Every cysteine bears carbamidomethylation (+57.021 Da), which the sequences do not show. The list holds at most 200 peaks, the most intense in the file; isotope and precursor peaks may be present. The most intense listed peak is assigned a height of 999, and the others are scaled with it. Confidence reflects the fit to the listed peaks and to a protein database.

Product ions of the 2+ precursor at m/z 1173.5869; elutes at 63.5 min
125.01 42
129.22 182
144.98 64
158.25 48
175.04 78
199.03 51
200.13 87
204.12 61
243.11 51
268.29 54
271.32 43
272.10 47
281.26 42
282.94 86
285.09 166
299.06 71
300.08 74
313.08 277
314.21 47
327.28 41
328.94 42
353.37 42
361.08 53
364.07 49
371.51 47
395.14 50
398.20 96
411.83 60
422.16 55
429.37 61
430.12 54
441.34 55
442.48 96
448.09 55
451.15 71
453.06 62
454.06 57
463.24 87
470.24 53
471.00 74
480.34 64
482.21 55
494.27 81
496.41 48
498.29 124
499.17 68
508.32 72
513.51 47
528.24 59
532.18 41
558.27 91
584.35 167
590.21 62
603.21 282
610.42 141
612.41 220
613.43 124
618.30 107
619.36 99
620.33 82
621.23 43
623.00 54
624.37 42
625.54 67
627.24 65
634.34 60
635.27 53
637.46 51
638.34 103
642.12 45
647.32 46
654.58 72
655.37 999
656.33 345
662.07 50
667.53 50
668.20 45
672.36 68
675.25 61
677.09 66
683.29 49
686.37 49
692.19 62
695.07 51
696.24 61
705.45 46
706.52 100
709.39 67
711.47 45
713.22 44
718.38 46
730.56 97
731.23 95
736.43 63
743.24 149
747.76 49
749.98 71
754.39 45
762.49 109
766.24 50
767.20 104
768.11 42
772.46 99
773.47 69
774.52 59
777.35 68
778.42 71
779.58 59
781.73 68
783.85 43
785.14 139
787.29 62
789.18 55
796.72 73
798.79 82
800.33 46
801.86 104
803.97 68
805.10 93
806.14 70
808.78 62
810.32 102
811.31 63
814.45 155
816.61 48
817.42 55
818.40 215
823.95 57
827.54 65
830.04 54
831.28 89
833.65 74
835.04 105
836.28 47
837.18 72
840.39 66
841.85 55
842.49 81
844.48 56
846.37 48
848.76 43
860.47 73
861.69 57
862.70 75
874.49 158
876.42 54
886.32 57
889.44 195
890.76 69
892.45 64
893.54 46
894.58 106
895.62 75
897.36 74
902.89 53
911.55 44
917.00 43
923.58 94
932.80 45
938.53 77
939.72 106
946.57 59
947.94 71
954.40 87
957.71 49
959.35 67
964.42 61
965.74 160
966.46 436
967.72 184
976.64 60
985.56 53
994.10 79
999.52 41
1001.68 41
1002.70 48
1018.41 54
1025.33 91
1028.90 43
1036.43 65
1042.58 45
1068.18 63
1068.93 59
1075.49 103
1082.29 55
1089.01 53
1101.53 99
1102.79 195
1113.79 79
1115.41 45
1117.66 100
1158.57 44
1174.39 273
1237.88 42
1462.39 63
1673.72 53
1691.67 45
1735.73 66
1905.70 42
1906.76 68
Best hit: AAGLKGNPGQFFGPDAYPPSAQR - confident
Formula: C106H156N30O31
Calculated mass: 2345.1553 Da
Precursor mass error: +1.7 ppm
Explained intensity: 24%
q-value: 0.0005
Stretches of unproven order: G9-Q10, P14-D15, P19-Q22
Fragment matches:
175.04: y1 +R
558.27: y5
655.37: y6 +P
818.40: y7 +Y
889.44: y8 +A
1101.53: y10 +PD
1158.57: y11 +G
1102.79: y21(2+)
200.13: b3 +AAG
313.08: b4 +L
441.34: b5 +K
498.29: b6 +G
612.41: b7 +N
709.39: b8 +P
894.58: b10 +GQ
638.34: y6-NH3
810.32: y15-H2O(2+)
125.01: b2-H2O
480.34: b6-H2O
876.42: b10-H2O
1673.72: b17-H2O
584.35: a7
285.09: a4 or y2-H2O
656.33: y6 13C
895.62: b10 13C

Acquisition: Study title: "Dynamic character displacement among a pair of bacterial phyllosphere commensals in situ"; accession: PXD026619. Organisms in this study: Rhizobium sp. Leaf68 and Sphingomonas sp. Leaf257. Digestion: trypsin. Data were collected with HCD fragmentation on Orbitrap Fusion. The fragment scans are low resolution (about ±0.5 m/z).